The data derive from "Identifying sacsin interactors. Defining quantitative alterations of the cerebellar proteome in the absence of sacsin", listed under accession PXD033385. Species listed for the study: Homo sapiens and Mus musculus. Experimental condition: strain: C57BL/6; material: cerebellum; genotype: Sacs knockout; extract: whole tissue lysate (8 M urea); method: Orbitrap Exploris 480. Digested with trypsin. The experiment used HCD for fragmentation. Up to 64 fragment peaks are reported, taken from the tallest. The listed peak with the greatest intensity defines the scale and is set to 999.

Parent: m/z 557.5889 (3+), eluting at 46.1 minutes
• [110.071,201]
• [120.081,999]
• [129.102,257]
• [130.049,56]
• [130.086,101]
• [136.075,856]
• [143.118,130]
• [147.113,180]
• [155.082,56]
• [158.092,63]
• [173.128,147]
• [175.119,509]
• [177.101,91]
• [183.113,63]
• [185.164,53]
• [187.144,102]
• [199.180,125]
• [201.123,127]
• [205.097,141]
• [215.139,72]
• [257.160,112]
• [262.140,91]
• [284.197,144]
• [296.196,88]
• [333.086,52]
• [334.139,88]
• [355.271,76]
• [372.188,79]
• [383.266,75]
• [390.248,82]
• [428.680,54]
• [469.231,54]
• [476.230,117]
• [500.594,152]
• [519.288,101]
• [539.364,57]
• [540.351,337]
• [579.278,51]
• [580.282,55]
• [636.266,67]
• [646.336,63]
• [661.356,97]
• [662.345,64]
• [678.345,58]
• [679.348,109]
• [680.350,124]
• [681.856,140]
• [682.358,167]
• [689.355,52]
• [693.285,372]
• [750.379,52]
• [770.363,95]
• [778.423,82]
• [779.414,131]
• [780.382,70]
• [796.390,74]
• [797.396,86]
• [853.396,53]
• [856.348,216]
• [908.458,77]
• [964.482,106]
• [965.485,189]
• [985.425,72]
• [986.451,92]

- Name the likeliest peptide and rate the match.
  VTLLDGSEYGC[Carbamidomethyl]DVDK (high)

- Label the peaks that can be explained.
  - y1, 147.11
- y2, 262.14
- y4, 476.23
- y5, 636.27
- y6, 693.29
- y7, 856.35
- y7++, 428.68
- b2, 201.12
- y1-H2O, 129.10
- y1-NH3, 130.09
- b2-H2O, 183.11
- b3-H2O, 296.20
- b8-H2O, 797.40
- a2, 173.13
- internal-GC[Carbamidomethyl]D, 333.09
- immonium Y, 136.08
Further peaks fit a co-eluting peptide: DGFRFFTNYESRK, 3+, precursor 556.27. Ions: y3 390.25, y4 519.29, b6 770.36, y6 796.39